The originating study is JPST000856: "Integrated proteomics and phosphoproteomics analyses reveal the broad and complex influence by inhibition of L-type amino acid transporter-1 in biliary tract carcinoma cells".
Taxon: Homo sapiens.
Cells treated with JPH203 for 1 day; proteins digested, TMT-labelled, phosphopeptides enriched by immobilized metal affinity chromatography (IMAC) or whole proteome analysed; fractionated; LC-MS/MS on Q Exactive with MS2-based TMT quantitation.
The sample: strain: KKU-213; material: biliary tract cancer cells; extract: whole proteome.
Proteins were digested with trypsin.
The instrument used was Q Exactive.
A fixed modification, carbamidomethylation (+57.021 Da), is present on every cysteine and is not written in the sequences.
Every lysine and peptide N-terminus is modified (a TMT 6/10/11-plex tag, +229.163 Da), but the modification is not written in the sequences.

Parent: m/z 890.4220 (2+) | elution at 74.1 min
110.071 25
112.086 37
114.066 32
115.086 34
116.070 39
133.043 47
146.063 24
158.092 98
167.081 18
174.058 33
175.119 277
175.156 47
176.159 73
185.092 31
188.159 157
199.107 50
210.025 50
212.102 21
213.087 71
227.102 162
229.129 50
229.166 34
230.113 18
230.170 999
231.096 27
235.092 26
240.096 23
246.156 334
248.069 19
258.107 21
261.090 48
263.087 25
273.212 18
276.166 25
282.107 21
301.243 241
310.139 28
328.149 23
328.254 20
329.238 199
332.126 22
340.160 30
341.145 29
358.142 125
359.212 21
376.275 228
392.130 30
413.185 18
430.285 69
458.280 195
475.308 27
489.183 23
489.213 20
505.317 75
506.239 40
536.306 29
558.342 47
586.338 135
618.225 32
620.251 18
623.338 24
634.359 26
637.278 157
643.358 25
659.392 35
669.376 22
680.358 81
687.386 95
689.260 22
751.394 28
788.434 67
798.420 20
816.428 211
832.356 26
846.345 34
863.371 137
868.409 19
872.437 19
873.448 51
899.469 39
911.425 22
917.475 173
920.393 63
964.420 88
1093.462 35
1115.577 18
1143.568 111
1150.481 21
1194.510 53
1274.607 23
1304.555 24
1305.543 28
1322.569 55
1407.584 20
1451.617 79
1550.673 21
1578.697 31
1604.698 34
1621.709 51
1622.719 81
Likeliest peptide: VEQTETPEMMEAR, probable
Modified residues: only the fixed ones
Formula: C70[13C]4H123N18[15N]O27S2
Calculated monoisotopic mass: 1778.8382 Da
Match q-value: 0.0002
Source protein: DNA mismatch repair protein Msh6 (MSH6, P52701)
Residues: 483-495
Organism: Homo sapiens
Residues the ladder does not order: P7-E8, M10-E11
Fragment matches: imm. R-NH3 (112.086), y1-NH3 (158.092), y1 (175.119), int TP (199.107), int QT-H2O (212.102), int TE-H2O (213.087), int PE (227.102), y2-NH3 (229.129), int QT (230.113), intact tag (230.170), int TE (231.096), int MM-CO (235.092), int EQ-H2O (240.096), y2 (246.156), int EQ (258.107), int EM (261.090), int MM (263.087), a1 (301.243), int ETP-H2O (310.139), int ETP (328.149), b1 (329.238), int MEA (332.126), int PEM (358.142), int EMM (392.130), a2 (430.285), b2 (458.280), int PEMM (489.183), y4-NH3 (489.213), y4 (506.239), a3 (558.342), b3 (586.338), int PEMME (618.225), y5-NH3 (620.251), y5 (637.278), a4 (659.392), b4-H2O (669.376), b4 (687.386), int PEMMEA (689.260), a5 (788.434), b5-H2O (798.420), b5 (816.428), y7-NH3 (846.345), y7 (863.371), b6-H2O (899.469), b6 (917.475), y8 (964.420), y9 (1093.462), a8 (1115.577), b8 (1143.568), y10 (1194.510), b9 (1274.607), y11-H2O (1304.555), y11-NH3 (1305.543), y11 (1322.569), y12 (1451.617)